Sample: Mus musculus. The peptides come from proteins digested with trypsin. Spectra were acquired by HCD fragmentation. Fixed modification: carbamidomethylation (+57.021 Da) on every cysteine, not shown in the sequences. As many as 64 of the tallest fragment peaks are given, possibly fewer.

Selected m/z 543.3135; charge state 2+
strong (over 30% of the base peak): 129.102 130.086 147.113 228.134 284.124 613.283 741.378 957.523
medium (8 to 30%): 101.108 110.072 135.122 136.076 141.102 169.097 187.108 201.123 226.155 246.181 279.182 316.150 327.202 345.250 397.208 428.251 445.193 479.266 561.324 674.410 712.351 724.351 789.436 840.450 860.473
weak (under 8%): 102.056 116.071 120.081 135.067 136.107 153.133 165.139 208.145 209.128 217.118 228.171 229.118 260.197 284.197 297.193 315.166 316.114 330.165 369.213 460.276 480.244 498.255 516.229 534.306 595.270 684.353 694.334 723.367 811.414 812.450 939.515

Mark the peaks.
101.11 a1, 129.10 y1-H2O, 130.09 y1-NH3, 141.10 int PA-CO, 147.11 y1, 169.10 int PA, 201.12 int DI-CO, 208.15 b2-H2O, 209.13 b2-NH3, 226.16 b2, 228.17 y2-H2O, 229.12 int DI, 246.18 y2, 279.18 b3-H2O, 284.12 int PAD, 297.19 b3, 316.15 int TDV, 330.17 int DIT, 345.25 y3, 397.21 int PADI, 445.19 int DITD, 460.28 y4, 479.27 y9++, 498.26 int PADIT, 534.31 parent-H2O++, 561.32 y5, 613.28 int PADITD, 674.41 y6, 723.37 b7-H2O, 724.35 b7-NH3, 741.38 b7, 789.44 y7, 812.45 a8, 840.45 b8, 860.47 y8, 939.52 b9, 957.52 y9

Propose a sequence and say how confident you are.
1. KPADITDVVK, probability 99%

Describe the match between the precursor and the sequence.
Compared with the calculated m/z (543.3137), the error amounts to -0.3 ppm.

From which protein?
Kallikrein 1-related peptidase b1 (Klk1b1, P00755), residues 128 to 137 (shared; other genes: 10).

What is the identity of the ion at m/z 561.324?
The ion y5 gives the peak at m/z 561.324; it corresponds to the last 5 residues (TDVVK), charge 1+.

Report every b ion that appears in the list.
b2, b3, b7, b8 and b9.